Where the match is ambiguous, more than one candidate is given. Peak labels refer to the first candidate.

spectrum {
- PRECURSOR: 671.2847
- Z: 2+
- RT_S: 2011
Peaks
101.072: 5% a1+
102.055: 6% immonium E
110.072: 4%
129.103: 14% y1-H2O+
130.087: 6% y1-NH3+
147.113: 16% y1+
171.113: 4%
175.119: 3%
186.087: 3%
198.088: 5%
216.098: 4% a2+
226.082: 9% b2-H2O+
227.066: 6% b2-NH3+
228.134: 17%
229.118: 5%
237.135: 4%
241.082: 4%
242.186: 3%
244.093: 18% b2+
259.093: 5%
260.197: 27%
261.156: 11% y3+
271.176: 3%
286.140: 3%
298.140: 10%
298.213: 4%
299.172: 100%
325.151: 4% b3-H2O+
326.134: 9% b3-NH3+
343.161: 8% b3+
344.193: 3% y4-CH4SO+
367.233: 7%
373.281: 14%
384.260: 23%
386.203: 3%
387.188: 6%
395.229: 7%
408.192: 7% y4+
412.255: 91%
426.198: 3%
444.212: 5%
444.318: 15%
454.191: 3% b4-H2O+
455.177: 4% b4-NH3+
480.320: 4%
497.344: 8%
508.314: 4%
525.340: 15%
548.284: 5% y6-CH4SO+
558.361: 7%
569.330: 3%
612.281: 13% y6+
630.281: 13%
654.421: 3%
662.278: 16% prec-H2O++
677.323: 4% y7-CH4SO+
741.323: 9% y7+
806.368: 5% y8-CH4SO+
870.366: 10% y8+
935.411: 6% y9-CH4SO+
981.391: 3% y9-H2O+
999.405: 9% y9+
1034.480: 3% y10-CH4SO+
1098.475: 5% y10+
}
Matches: {"QDVEEEGFM[+15.9949]GGK": "near certain, 99%"}
Elemental formula: C55H84N14O23S
Explained intensity: 34%
Backbone bonds with an ion: 8 of 11
Neutral mass: 1340.555 Da
Stretches of unproven order: Q1-D2, G7-F8

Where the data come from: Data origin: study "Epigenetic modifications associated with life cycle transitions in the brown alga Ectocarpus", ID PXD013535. Species sampled: Ectocarpus siliculosus. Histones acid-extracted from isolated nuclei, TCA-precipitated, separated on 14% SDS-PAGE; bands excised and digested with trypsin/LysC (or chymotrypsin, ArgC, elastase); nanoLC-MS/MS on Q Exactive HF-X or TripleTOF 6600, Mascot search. The sample: strain: Ec32; material: histones from isolated nuclei; extract: acid-extracted histones, SDS-PAGE gel band, protease digest. enzyme=trypsin. These are HCD spectra acquired on Q Exactive HF-X.